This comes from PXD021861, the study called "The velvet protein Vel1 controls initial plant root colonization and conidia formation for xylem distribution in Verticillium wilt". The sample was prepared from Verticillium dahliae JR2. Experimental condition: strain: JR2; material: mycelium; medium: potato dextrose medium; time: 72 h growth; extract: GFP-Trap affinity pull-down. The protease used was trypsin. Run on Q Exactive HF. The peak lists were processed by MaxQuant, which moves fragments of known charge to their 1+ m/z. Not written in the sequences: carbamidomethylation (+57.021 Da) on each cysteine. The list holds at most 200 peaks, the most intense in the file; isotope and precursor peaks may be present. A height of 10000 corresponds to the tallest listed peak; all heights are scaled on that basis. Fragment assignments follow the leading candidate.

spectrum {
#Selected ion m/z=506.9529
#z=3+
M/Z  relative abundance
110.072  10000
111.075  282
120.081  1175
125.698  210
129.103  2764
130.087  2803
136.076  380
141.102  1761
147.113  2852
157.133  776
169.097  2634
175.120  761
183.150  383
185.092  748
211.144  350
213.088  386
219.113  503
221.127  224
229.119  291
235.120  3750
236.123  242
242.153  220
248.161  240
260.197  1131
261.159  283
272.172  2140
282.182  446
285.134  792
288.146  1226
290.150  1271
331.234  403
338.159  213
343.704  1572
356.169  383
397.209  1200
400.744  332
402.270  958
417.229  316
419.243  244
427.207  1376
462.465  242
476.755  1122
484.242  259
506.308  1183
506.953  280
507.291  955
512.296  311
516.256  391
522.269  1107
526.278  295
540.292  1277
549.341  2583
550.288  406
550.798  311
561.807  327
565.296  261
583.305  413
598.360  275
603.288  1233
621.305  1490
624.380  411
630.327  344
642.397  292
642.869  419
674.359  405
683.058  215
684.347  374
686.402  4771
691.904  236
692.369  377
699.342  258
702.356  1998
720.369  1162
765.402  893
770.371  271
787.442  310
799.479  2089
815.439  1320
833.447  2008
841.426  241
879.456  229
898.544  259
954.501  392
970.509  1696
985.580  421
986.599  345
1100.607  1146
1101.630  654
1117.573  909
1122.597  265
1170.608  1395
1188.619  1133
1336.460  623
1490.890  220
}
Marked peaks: 147.113 = y1; 260.197 = y2; 331.234 = y3; 402.270 = y4; 549.341 = y5; 686.402 = y6; 343.704 = y6(2+); 799.479 = y7; 898.544 = y8; 985.580 = y9; 1100.607 = y10; 550.798 = y10(2+); 642.869 = y12(2+); 235.120 = b2; 419.243 = b4; 621.305 = b6; 720.369 = b7; 833.447 = b8; 417.229 = b8(2+); 970.509 = b9; 1117.573 = b10; 1188.619 = b11; 630.327 = b12(2+); 129.103 = y1-H2O; 130.087 = y1-NH3; 288.146 = b3-H2O; 516.256 = b5-H2O; 603.288 = b6-H2O; 702.356 = b7-H2O; 815.439 = b8-H2O; 476.755 = b9-H2O(2+); 550.288 = b10-H2O(2+); 1170.608 = b11-H2O; 692.369 = a7; 506.953 = p(3+); 141.102 = internal PA-CO; 169.097 = internal PA; 219.113 = internal FA; 229.119 = internal ID; 282.182 = internal PAI; 285.134 = internal HF; 290.150 = internal FAA; 356.169 = internal HFA; 397.209 = internal PAID; 427.207 = internal HFAA; 484.242 = internal PAIDS; 583.305 = internal PAIDSV; 110.072 = imm. H; 120.081 = imm. F; 111.075 = imm. H iso1; 236.123 = b2 iso1
Likeliest peptide: HPAIDSVIHFAALK
Confidence: 99%
Modifications: none | Elemental formula: C71H111N19O18 | Calculated mass: 1517.8354 Da | Precursor mass error: +0.9 ppm | Matched intensity: 77% | Backbone bonds with an ion: 11 of 13 | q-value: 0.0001 | Source protein: UDP-glucose 4-epimerase (BJF96_g8849, A0A2J8E370) | Position in protein: 75-88 | Taxon: Verticillium dahliae | Precursor neutral mass: 1517.837 Da | Stretches of unproven order: H1-P2, A3-I4